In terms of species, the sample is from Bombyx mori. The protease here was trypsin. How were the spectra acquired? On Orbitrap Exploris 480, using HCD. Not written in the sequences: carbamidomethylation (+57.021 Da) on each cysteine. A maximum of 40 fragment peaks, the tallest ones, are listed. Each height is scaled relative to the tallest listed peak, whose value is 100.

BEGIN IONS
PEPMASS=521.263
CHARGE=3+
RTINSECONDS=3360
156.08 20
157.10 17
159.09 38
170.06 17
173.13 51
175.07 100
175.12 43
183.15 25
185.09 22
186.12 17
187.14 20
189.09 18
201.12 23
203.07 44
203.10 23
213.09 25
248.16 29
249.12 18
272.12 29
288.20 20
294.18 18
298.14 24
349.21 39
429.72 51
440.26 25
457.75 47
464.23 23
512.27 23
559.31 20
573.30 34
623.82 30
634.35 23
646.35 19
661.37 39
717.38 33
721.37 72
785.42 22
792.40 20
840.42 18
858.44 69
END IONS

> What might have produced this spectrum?
- DSLTSTVHSAVDTTK (0.99)

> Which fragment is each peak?
248.16 -> y2+ +TK, 349.21 -> y3+ +T, 464.23 -> y4+ +D, 634.35 -> y6+ +AV, 721.37 -> y7+ +S, 858.44 -> y8+ +H, 429.72 -> y8++, 573.30 -> y11++ +STV, 623.82 -> y12++ +T, 203.07 -> b2+ +DS, 840.42 -> y8-H2O+, 298.14 -> b3-H2O+, 175.07 -> a2+, 173.13 -> internal SL-CO, 185.09 -> internal TT-H2O, 189.09 -> internal TS, 201.12 -> internal SL, 203.10 -> internal TT

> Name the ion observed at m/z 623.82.
The peak at m/z 623.82 is the ion y12++, which here means the last 12 residues (TSTVHSAVDTTK), charge 2+.

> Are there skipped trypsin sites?
Missed sites: 0.